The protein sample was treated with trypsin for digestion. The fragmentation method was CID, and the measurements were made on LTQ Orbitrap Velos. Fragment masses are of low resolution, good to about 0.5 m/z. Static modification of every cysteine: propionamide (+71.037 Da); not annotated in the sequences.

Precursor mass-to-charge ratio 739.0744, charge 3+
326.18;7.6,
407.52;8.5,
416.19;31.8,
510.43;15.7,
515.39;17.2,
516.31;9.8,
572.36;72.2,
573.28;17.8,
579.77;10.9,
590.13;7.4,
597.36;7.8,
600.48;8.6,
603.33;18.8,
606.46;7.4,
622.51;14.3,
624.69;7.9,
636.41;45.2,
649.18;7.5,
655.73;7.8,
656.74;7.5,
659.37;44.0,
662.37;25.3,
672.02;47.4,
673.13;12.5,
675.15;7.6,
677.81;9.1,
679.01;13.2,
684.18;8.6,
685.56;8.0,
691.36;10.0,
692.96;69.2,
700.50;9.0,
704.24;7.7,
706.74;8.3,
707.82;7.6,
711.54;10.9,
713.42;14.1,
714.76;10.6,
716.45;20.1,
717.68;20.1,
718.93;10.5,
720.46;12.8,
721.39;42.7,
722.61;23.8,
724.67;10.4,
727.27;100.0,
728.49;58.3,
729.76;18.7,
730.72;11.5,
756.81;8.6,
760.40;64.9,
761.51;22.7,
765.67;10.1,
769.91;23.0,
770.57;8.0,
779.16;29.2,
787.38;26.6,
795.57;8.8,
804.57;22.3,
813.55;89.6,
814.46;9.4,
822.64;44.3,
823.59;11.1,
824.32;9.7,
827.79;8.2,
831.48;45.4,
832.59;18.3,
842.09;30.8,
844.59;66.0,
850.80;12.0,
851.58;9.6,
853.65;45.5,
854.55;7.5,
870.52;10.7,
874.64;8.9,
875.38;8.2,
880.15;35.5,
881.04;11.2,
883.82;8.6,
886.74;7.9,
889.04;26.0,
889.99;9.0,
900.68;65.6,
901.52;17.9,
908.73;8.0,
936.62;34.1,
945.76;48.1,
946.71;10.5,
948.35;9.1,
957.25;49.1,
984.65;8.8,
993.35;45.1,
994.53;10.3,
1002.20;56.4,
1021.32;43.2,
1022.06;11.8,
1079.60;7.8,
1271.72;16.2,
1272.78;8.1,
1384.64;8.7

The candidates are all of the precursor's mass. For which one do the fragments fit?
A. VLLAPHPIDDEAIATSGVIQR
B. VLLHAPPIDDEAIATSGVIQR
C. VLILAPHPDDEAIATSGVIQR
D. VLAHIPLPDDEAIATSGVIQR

Answer: C (VLILAPHPDDEAIATSGVIQR). Matched b and y ions by option: 22 for A, 22 for B, 25 for C and 20 for D.

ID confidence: firm
Fragment assignments: {"y3": 416.19, "y4": 515.39, "y5": 572.36, "y6": 659.37, "y7": 760.40, "y8": 831.48, "y16 2+": 853.65, "y17 2+": 889.04, "y18 2+": 945.76, "y19 2+": 1002.20, "b3": 326.18, "b5": 510.43, "b12": 1271.72, "b12 2+": 636.41, "b13": 1384.64, "b13 2+": 692.96, "b15 2+": 779.16, "b16 2+": 822.64, "b18 2+": 900.68, "b19 2+": 957.25, "b20 2+": 1021.32, "b15-H2O 2+": 769.91, "b17-H2O 2+": 842.09, "a7": 716.45, "b16-H2O 2+ or a8": 813.55, "y5 isotope": 573.28, "y7 isotope": 761.51, "y8 isotope": 832.59, "b12 isotope": 1272.78}